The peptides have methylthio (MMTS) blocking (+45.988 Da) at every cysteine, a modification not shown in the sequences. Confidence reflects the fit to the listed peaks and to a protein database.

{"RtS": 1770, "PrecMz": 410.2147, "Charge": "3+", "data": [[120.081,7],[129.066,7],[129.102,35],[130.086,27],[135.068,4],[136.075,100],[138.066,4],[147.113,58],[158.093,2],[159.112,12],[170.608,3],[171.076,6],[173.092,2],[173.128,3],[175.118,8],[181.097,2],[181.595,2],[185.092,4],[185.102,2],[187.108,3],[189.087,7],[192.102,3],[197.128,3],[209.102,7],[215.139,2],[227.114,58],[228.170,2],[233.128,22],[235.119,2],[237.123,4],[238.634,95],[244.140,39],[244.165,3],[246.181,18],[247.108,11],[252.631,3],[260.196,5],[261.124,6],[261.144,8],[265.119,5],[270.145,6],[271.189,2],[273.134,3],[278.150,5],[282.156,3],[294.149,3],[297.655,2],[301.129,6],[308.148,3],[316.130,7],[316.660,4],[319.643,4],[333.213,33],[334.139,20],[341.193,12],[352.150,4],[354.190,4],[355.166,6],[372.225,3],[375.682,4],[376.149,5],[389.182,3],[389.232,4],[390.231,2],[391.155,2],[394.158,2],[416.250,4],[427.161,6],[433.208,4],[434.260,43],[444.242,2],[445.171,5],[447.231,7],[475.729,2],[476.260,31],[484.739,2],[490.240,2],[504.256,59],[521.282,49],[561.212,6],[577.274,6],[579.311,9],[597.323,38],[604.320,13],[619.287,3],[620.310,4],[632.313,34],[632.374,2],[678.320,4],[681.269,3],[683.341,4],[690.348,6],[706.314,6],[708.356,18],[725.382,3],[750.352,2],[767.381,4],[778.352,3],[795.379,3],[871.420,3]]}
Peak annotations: y1 +K at 147.113 | y2 +V at 246.181 | y3 +S at 333.213 | y4 +T at 434.260 | y5 +Y at 597.323 | y6 +Q at 725.382 | b2 +SR at 244.140 | b3 +P at 341.193 | b4 +Y at 504.256 | b4++ at 252.631 | b5 +Q at 632.313 | b5++ at 316.660 | b6 +Y at 795.379 | y1-H2O at 129.102 | y1-NH3 at 130.086 | y2-H2O at 228.170 | y4-H2O at 416.250 | y5-H2O at 579.311 | y6-NH3 at 708.356 | y6-H2O++ at 354.190 | y7-NH3 at 871.420 | y8-NH3++ at 484.739 | b2-NH3 at 227.114 | b5-NH3++ at 308.148 | b6-NH3 at 778.352 | b6-H2O++ at 389.182 | a4 at 476.260 | a5 at 604.320 | a6 at 767.381 | int. SV-CO at 159.112 | int. TS-H2O at 171.076 | int. SV at 187.108 | int. TS at 189.087 | int. PY-CO at 233.128 | int. YT-CO at 237.123 | int. YT-H2O at 247.108 | int. PY at 261.124 | int. YT at 265.119 | int. YTS-H2O at 334.139 | int. YTS at 352.150 | imm Y at 136.075
Best candidate: SRPYQYTSVK
Match probability: 99%
Modified residues: none; Error: -2.0 ppm; Intensity explained: 67%; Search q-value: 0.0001; Observed mass: 1227.622 Da; Order taken from the database: S1-R2

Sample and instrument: Sample from Marchantia polymorpha. The peptides result from digestion with trypsin. Instrument and fragmentation method: Orbitrap Exploris 480, HCD.